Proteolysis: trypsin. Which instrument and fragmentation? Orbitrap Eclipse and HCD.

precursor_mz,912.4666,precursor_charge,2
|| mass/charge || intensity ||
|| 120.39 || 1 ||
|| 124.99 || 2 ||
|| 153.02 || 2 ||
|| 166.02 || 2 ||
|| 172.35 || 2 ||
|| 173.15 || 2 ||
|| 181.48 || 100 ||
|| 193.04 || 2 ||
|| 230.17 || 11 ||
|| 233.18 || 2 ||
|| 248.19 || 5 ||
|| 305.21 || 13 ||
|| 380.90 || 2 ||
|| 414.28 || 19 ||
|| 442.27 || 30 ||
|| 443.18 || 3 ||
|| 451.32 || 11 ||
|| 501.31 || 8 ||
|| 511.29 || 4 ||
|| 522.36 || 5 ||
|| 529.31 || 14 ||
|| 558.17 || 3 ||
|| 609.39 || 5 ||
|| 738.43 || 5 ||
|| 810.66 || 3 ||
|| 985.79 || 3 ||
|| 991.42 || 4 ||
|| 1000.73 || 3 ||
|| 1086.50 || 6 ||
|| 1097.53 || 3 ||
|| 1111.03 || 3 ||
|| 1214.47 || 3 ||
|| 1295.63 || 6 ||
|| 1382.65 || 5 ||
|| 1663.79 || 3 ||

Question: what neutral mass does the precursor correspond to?
In daltons, 1822.919, from (m/z − 1.00728) × 2.

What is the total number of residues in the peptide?
Its length is 11 residues.

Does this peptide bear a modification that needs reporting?
Yes: a TMTpro tag on the N-terminus and a TMTpro tag on K11.

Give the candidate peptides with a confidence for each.
- [TMTpro]-HSPTEDDESAK[TMTpro], 99%

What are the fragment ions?
451.32 (y1), 522.36 (y2), 609.39 (y3), 738.43 (y4), 1097.53 (y7), 1295.63 (y9), 1382.65 (y10), 442.27 (b1), 529.31 (b2), 1086.50 (b7), 511.29 (b2-H2O), 414.28 (a1), 501.31 (a2), 443.18 (internal-PTED), 305.21 (whole tag)